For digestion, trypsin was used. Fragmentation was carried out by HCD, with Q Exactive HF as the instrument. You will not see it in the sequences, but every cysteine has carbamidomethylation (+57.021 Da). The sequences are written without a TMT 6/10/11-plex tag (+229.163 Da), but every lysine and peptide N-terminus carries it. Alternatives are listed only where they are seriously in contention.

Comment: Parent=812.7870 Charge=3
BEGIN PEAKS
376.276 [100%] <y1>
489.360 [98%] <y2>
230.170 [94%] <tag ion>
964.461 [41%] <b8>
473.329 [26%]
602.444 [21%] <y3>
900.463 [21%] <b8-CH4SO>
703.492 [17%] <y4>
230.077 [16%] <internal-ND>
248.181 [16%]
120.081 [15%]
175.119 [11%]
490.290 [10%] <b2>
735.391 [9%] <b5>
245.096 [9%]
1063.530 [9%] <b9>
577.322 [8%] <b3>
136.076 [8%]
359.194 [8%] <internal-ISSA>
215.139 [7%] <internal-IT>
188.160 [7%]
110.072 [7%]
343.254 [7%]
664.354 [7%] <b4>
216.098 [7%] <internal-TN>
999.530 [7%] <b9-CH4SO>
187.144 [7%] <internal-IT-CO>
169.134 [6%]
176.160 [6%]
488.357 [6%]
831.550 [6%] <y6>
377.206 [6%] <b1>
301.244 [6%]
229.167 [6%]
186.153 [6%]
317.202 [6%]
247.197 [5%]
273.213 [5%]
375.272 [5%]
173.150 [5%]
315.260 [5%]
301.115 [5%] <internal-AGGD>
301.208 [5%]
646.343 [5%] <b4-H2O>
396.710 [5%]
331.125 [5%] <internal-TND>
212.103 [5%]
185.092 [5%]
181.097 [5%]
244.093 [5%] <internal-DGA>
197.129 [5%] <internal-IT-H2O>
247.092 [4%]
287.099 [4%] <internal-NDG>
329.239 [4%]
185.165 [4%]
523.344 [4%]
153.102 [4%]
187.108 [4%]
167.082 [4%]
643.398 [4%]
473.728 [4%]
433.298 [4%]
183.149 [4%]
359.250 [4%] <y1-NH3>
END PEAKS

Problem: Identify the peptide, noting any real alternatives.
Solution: M(+15.99)ISSAGGDVVITNDGATILK (confidence 99%)

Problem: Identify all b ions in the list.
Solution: b1, b2, b3, b4, b5, b8 and b9.